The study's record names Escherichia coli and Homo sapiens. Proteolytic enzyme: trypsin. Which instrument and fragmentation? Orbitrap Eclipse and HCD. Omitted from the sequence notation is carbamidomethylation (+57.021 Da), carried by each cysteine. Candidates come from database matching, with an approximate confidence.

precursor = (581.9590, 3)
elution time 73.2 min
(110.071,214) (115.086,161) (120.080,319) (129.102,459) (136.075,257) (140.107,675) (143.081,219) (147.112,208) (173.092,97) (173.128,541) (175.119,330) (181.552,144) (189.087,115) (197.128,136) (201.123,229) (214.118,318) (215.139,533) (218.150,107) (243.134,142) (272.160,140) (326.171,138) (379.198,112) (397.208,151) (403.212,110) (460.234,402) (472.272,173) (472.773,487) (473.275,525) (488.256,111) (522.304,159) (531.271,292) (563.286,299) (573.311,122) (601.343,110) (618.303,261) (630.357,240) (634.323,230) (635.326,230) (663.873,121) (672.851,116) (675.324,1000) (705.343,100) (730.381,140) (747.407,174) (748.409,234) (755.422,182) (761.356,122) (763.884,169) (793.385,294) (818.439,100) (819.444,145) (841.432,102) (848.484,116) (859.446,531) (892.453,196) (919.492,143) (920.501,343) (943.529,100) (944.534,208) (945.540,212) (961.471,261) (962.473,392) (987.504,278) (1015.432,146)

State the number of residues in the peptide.
Its length is 17 residues.

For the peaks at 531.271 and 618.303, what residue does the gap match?
Delta = 87.032; match: serine (S) (residue mass 87.032).

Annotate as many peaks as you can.
y1+ +R at 175.119 | y3+ +PM at 403.212 | y4+ +G at 460.234 | y5+ +A at 531.271 | y6+ +S at 618.303 | y7+ +G at 675.324 | y8+ +K(prop) at 859.446 | y9+ +Q at 987.504 | b2+ +AA at 143.081 | b3+ +A at 214.118 | y8-H2O+ at 841.432 | a2+ at 115.086

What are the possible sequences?
1. AAAMANNLQK(prop)GSAGPMR: 0.90

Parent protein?
RNA-binding protein 39 (RBM39, Q14498, Homo sapiens), residues 235 to 251.